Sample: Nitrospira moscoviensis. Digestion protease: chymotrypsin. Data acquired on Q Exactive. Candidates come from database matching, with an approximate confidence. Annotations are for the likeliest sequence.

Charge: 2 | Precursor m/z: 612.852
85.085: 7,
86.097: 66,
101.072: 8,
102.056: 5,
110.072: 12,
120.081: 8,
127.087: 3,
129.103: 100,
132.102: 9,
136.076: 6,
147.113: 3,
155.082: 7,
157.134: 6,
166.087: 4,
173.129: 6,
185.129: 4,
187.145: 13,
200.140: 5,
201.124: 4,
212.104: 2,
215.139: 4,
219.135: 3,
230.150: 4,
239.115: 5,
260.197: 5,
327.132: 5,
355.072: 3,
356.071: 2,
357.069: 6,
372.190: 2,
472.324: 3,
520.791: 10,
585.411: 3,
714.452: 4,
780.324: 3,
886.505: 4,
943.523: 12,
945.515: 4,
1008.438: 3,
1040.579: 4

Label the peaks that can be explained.
m/z 86.10: imm. L/I
m/z 943.52: y9+
m/z 520.79: y10++
m/z 132.10: y1+
m/z 157.13: a2+
m/z 102.06: imm. E
m/z 327.13: int. PGGD
m/z 714.45: y6+
m/z 185.13: b2+
m/z 886.51: y8+
m/z 1040.58: y10+
m/z 472.32: y4+
m/z 585.41: y5+
m/z 212.10: int. PGG

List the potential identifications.
* IAPGGDELIARL (confident)

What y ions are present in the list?
y1, y4, y5, y6, y8, y9 and y10.

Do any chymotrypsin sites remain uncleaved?
Uncut after L8; total 1.

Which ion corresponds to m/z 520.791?
The peak at m/z 520.791 belongs to y10++, i.e. the last 10 residues (PGGDELIARL), charge 2+.

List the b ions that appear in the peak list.
b2.